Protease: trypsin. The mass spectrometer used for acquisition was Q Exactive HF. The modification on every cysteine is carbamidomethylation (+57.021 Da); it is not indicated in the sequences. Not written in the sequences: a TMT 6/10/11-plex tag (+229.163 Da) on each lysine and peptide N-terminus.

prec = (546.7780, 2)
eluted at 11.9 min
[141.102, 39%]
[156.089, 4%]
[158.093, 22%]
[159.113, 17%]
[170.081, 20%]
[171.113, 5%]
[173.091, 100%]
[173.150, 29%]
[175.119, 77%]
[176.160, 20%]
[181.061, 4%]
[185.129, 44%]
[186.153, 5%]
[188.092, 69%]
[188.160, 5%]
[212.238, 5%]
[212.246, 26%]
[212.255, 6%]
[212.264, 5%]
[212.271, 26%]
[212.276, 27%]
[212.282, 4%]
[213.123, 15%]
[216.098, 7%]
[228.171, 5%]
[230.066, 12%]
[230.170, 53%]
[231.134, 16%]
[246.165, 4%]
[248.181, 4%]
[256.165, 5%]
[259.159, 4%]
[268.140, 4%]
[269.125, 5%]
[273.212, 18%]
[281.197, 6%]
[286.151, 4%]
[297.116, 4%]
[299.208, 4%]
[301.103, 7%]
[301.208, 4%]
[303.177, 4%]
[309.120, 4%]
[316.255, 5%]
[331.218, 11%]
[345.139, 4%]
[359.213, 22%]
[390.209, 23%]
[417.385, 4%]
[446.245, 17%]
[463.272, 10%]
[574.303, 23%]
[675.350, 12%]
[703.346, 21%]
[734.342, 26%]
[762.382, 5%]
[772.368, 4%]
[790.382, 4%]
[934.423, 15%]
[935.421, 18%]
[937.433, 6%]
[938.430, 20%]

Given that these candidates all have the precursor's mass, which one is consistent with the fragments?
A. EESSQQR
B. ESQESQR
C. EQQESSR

Pick B, ESQESQR. b and y ions matched to peaks: 5 for A, 9 for B and 3 for C.

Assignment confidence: 98%
Marked peaks:
ion	m/z
y1	175.119
y2	303.177
y3	390.209
y6	734.342
b1	359.213
b2	446.245
b3	574.303
b4	703.346
b5	790.382
y1-NH3	158.093
y2-NH3	286.151
b5-H2O	772.368
a1	331.218
a4	675.350
a5	762.382
int SQE	345.139
tag ion	230.170